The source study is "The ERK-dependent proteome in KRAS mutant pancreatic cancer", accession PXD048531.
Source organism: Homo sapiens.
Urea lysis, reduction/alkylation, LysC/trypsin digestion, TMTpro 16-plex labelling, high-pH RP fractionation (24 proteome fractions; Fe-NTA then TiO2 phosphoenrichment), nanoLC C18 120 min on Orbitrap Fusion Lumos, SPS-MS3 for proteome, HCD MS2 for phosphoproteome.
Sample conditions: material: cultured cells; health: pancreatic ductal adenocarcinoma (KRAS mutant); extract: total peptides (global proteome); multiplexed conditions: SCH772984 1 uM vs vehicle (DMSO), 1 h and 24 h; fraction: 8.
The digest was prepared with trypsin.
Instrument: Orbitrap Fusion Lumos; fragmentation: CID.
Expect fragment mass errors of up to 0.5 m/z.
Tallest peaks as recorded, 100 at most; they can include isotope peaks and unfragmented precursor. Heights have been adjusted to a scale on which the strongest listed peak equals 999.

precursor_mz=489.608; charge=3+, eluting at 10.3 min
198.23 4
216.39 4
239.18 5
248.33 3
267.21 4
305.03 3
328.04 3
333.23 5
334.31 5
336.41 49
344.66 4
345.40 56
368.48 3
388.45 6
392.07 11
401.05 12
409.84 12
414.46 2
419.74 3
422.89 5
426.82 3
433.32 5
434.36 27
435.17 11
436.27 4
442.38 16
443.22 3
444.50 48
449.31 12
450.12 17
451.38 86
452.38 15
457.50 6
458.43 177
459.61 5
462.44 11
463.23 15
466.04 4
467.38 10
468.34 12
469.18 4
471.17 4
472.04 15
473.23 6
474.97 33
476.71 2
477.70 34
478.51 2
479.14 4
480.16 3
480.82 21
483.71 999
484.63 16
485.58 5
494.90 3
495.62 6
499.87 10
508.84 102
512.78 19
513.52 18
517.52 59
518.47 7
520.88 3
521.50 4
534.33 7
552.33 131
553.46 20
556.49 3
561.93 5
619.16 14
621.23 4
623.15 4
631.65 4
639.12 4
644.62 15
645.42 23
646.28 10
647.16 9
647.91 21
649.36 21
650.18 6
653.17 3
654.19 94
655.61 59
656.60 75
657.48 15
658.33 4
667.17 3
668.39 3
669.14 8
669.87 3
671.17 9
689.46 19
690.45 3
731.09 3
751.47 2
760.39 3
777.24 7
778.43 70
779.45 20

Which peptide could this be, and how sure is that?
[TMTpro]-ESQEHTK[TMTpro] (0.95)

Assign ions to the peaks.
- y1, 451.38
- y1 isotope, 452.38
- b5^2+, 458.43
- p-H2O^3+, 483.71
- y6^2+, 517.52
- y2, 552.33
- y2 isotope, 553.46
- b3, 649.36
- b3 isotope, 650.18
- b4, 778.43
- b4 isotope, 779.45

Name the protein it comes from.
Phosphorylated adapter RNA export protein (PHAX, Q9H814), residues 163 to 169.

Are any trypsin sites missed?
Count: 0.

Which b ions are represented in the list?
b3, b4 and b5.

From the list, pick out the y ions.
y1, y2 and y6.